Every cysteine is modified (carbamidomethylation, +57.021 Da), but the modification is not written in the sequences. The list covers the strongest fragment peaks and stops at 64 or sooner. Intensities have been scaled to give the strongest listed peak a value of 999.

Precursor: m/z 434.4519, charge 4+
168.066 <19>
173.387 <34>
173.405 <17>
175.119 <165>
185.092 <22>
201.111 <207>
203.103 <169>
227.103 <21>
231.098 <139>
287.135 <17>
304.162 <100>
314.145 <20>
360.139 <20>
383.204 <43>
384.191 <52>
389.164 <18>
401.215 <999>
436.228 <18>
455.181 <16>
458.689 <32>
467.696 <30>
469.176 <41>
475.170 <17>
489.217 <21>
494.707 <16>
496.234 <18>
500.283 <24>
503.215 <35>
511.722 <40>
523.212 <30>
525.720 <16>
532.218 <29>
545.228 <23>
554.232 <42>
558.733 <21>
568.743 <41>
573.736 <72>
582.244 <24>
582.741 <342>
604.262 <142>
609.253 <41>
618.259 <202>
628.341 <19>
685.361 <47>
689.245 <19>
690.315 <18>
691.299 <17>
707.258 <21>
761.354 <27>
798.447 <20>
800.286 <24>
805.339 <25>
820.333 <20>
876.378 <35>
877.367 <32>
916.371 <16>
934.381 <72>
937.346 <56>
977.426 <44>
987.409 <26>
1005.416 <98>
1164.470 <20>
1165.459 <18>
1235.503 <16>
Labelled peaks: 175.119 = y1; 201.111 = y3(2+); 203.103 = a2; 227.103 = internal PE; 231.098 = b2; 287.135 = y2-NH3; 304.162 = y2; 360.139 = b3; 383.204 = y3-H2O; 384.191 = y3-NH3; 401.215 = y3; 469.176 = b8(2+); 475.170 = b4; 500.283 = y4; 525.720 = b9(2+); 545.228 = b10-H2O(2+); 554.232 = b10(2+); 573.736 = b11-H2O(2+); 582.741 = b11(2+); 609.253 = b12-H2O(2+); 618.259 = b12(2+); 628.341 = y6; 685.361 = y7; 798.447 = y8; 800.286 = b7; 937.346 = b8; 1164.470 = b11; 1235.503 = b12
Interpretation: TEEDGMHHLGGAVPER (confidence 0.99)
Monoisotopic mass: 1733.7791 Da | Error: -0.4 ppm | Share of listed intensity explained: 72% | Backbone bonds with an ion: 12 of 15 | Protein: Esterase EstB (estB, A0A0D8FW47) | Species: Ferrimicrobium acidiphilum | Neutral mass: 1733.778 Da | Residues whose order the peaks leave open: T1-E2, G5-H7

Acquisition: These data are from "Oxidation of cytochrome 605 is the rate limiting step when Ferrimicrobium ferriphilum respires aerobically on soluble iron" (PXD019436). The sample was sourced from Ferrimicrobium acidiphilum DSM 19497. Experimental condition: run type: fraction series; strain: DSM 19497; material: cells; fraction: basic reverse phase fraction 04. Protein digestion was performed with trypsin. Recorded with HCD fragmentation (instrument: Orbitrap Fusion).